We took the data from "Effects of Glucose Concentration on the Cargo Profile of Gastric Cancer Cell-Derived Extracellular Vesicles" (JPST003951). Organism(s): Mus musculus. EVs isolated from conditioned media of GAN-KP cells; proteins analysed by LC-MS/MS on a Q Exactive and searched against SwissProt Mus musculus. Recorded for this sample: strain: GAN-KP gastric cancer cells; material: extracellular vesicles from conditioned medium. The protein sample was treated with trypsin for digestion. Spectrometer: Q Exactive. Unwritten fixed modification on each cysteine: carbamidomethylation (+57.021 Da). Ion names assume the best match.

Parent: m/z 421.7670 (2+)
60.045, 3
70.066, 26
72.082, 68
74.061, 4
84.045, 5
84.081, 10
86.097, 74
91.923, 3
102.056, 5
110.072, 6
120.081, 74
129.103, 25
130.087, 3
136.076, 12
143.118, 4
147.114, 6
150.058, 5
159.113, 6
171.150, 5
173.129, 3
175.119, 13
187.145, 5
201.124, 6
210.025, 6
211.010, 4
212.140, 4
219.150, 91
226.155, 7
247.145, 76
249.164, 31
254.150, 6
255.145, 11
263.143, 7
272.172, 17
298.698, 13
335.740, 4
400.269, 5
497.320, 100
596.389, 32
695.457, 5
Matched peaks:
175.119,y1
272.172,y2
400.269,y3
497.320,y4
249.164,y4^2
596.389,y5
298.698,y5^2
695.457,y6
247.145,b2
255.145,y2-NH3
219.150,a2
226.155,int. PK
70.066,P immonium
72.082,V immonium
84.081,K-NH3 immonium
120.081,F immonium
Call: FVVPKPR (firm, 99%)
Modified residues: none
Chemical formula: C41H67N11O8
Theoretical neutral mass: 841.5174 Da
Precursor mass error: +2.4 ppm
Share of listed intensity explained: 73%
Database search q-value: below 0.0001
Observed mass: 841.519 Da